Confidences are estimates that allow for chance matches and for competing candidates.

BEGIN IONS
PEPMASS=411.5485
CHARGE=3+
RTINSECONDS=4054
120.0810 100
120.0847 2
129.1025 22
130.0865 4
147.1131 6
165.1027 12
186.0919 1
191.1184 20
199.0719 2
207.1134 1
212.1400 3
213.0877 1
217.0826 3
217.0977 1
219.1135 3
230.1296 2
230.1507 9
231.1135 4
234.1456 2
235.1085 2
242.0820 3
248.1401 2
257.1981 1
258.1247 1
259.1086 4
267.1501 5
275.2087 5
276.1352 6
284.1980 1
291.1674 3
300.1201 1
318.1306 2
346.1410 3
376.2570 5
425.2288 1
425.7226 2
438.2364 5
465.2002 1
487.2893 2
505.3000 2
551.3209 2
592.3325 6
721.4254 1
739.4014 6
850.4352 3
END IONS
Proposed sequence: AFFQFSETKK 99%
Protein's organism: Fusobacterium nucleatum
Matched peaks:
- Imm-F, 120.0810
- y1-H2O, 129.1025
- y1-NH3, 130.0865
- y1, 147.1131
- a2, 191.1184
- int. SE-H2O, 199.0719
- int. FS-CO, 207.1134
- int. TK-H2O, 212.1400
- int. SE, 217.0826
- int. FS-H2O, 217.0977
- b2, 219.1135
- int. TK, 230.1507
- int. FS, 235.1085
- int. FQ-CO, 248.1401
- y2-H2O, 257.1981
- y2, 275.2087
- int. FQ, 276.1352
- int. SET-H2O, 300.1201
- int. SET, 318.1306
- y3, 376.2570
- y7-H2O^2+, 425.2288
- y7-NH3^2+, 425.7226
- int. FSET, 465.2002
- y4-H2O, 487.2893
- y4, 505.3000
- y5, 592.3325
- y6, 739.4014
- y7-NH3, 850.4352

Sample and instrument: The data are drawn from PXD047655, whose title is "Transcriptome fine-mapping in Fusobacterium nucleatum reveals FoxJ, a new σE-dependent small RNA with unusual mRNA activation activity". Sample source (organism): Fusobacterium nucleatum subsp. nucleatum ATCC 23726. Recorded for this sample: strain: ATCC 23726; material: cells; genome: NZ_CP028109.1. Proteolysis: trypsin. Instrument: Orbitrap Fusion, HCD.